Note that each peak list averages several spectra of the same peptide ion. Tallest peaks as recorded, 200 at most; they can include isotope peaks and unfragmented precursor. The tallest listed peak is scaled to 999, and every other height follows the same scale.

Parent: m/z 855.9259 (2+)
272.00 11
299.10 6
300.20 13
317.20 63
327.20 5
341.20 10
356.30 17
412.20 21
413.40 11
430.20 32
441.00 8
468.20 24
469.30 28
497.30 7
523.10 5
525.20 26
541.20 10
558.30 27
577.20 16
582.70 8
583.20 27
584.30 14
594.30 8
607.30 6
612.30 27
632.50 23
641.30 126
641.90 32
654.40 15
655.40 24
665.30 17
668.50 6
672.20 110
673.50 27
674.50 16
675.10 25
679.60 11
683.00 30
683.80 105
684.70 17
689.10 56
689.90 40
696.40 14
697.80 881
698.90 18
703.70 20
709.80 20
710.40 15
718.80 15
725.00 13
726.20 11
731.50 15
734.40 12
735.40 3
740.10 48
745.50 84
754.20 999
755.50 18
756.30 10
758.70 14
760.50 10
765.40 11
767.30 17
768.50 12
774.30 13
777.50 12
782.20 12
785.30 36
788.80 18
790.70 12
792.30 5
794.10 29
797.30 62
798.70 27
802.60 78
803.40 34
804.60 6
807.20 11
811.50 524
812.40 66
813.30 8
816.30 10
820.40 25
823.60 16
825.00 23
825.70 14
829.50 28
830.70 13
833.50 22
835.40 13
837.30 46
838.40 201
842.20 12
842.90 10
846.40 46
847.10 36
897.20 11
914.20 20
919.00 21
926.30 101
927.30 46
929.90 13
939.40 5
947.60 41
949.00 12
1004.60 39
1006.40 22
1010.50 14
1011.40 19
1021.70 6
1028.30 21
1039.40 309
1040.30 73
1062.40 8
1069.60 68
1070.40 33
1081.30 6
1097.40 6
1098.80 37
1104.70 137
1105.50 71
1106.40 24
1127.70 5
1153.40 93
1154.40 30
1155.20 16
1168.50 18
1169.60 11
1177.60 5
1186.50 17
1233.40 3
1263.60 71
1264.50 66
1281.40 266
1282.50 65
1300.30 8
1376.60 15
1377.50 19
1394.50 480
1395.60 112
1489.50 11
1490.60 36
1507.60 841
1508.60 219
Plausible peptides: {"Q[-17.0265]YHLSANEINQIINA": 0.99}
Theoretical neutral mass: 1709.8373 Da | Share of listed intensity explained: 67% | Backbone bonds with an ion: 10 of 14 | From protein: UPF0304 protein YfbU (yfbU, P0A8W8) | Species: Escherichia coli | Stretches of unproven order: Q1-L4, A6-N7
Labelled peaks:
317.20: y3
430.20: y4
525.20: b4
558.30: y5
612.30: b5
641.30: b11^2
672.20: y6
697.80: b12^2
745.50: b13-H2O^2
754.20: b13^2
785.30: y7
797.30: b7
811.50: b14^2
926.30: b8
927.30: b8 13C
1039.40: b9
1040.30: b9 13C
1153.40: b10
1154.40: b10 13C
1263.60: b11-H2O
1281.40: b11
1394.50: b12
1395.60: b12 13C
1490.60: b13-NH3
1507.60: b13
1508.60: b13 13C

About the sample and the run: Sample species: Escherichia coli. The fragmentation method was CID. MS2 resolution: low (0.5 m/z tolerance).